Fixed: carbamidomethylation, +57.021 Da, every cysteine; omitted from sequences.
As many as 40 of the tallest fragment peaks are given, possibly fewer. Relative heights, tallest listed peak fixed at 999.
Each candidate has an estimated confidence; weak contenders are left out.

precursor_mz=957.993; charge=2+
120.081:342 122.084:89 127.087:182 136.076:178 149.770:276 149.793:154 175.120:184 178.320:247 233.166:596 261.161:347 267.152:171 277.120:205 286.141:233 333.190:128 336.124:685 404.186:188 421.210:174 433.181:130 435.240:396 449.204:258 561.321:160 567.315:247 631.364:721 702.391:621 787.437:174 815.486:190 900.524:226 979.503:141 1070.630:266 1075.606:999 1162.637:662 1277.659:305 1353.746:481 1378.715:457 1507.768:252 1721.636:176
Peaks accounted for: {"y1 +R": 175.120, "y3 +PY": 435.240, "y5 +PV": 631.364, "y7 +LA": 815.486, "y9 +PY": 1075.606, "y10 +S": 1162.637, "y11 +D": 1277.659, "y12 +T": 1378.715, "y13 +E": 1507.768, "b2 +IF": 261.161, "a2": 233.166, "FE internal": 277.120, "imm(F)": 120.081, "imm(Y)": 136.076}
Likeliest peptide: IFFETDSPYLAPVPYR
Confidence: confident
Formula: C93H131N19O25
Explained intensity: 52%
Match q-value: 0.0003
Order taken from the database: I1-F2, P8-Y9, L10-A11, P12-V13, P14-Y15

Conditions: Enzymatic digestion was performed using trypsin. For these measurements the instrument was Orbitrap Fusion Lumos and fragmentation was done by HCD.